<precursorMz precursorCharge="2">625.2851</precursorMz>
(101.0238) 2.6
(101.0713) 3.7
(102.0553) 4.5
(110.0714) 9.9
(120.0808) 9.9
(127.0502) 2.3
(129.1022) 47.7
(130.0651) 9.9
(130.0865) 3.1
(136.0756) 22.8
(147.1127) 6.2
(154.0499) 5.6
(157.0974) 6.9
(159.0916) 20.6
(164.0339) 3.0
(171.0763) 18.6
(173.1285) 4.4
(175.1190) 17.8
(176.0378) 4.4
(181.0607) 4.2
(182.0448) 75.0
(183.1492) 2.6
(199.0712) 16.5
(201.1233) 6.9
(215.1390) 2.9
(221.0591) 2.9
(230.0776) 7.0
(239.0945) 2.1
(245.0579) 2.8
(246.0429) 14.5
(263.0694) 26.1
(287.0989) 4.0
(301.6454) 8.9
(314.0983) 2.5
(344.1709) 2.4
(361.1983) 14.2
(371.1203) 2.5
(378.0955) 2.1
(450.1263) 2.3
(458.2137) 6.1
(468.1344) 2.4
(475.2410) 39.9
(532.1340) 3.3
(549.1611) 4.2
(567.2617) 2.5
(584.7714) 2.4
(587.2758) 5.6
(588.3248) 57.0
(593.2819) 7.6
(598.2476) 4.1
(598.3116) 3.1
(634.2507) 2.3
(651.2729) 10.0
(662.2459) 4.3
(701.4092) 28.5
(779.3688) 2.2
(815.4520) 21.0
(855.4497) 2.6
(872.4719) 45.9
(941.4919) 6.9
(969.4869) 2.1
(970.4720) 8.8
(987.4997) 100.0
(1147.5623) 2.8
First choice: DM[Oxidation]N[Deamidated]GNIINWR [99%]
Elemental formula: C52H80N16O18S | Calculated monoisotopic mass: 1248.5557 Da | Precursor mass error: -0.1 ppm | Matched intensity: 57% | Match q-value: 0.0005 | Precursor neutral mass: 1248.556 Da
Fragment matches:
y8: 987.4997
y4: 588.3248
y7: 872.4719
y3: 475.2410
y5: 701.4092
b2: 263.0694
y6: 815.4520
immonium W: 159.0916
y1: 175.1190
b2-CH4SO: 199.0712
y2: 361.1983
y8-NH3: 970.4720
precursor-CH4SO^2+: 593.2819
y3-NH3: 458.2137
b6: 662.2459
b5: 549.1611
b6-CH4SO: 598.2476
N[Deamidated]GN internal: 287.0989
b5-NH3: 532.1340
b2-H2O: 245.0579
y7-NH3: 855.4497
b4-CH4SO: 371.1203
b3-CH4SO: 314.0983
y2-NH3: 344.1709
a6: 634.2507
b3: 378.0955

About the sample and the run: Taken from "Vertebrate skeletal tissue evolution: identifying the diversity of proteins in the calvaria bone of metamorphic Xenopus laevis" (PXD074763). Source organism: Xenopus laevis. The study characterises the protein composition of calvaria (frontoparietal) bone from metamorphic Xenopus laevis tadpoles, to compare variation between sister proteins produced by gene duplication. Bone matrix proteins were extracted sequentially with guanidine (E1) and then EDTA (E2) and analysed by shotgun proteomics. Sample conditions: material: calvaria bone (frontoparietal); time: stage NF60 (metamorphic tadpole). Proteins were cut into peptides with trypsin. Spectrometer: Q Exactive HF-X. Fragments with a clear isotope pattern were recalculated as singly charged ions.